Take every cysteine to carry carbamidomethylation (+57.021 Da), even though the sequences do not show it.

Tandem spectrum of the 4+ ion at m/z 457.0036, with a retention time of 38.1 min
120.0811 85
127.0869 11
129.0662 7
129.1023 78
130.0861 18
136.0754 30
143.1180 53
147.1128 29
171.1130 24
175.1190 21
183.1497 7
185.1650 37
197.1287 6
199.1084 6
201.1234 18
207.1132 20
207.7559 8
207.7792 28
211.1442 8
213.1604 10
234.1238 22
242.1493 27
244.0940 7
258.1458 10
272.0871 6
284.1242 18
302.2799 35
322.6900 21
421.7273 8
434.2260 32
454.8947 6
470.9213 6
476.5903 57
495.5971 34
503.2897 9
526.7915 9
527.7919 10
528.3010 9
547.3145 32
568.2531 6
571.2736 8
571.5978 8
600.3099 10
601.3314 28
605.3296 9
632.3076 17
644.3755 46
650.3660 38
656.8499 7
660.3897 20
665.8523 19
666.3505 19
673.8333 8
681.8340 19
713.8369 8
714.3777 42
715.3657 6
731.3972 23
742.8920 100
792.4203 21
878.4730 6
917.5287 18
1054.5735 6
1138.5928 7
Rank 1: AGLVGPEFHEKLLSAEK
ID confidence: 99%
Modified residues: none; Calculated mass: 1823.9781 Da; Precursor error: +3.9 ppm; Cleavages seen: 12 of 16; Organism: Homo sapiens
Interpreted peaks:
- 120.0811: imm(F)
- 129.0662: b2
- 129.1023: y1-H2O
- 130.0861: y1-NH3
- 143.1180: int GL-CO
- 147.1128: y1
- 171.1130: int GL
- 185.1650: int LV-CO
- 201.1234: int LS
- 213.1604: int LV
- 242.1493: b3
- 258.1458: y2-H2O
- 284.1242: int GPE
- 434.2260: y4
- 476.5903: y12(3+)
- 495.5971: y13(3+)
- 527.7919: y9(2+)
- 547.3145: y5
- 601.3314: y10(2+)
- 656.8499: y11-H2O(2+)
- 660.3897: y6
- 665.8523: y11(2+)
- 666.3505: y11(2+) iso1
- 714.3777: y12(2+)
- 731.3972: b14-NH3(2+)
- 742.8920: y13(2+)
- 792.4203: y14(2+)
- 917.5287: y8
- 1054.5735: y9

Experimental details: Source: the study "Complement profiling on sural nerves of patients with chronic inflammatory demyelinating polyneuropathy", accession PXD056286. The material is from Homo sapiens. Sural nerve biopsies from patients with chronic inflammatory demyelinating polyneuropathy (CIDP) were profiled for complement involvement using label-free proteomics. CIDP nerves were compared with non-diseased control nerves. Conditions of this sample: material: sural nerve. Enzymatic digestion was performed using trypsin. How were the spectra acquired? On Q Exactive HF, using HCD.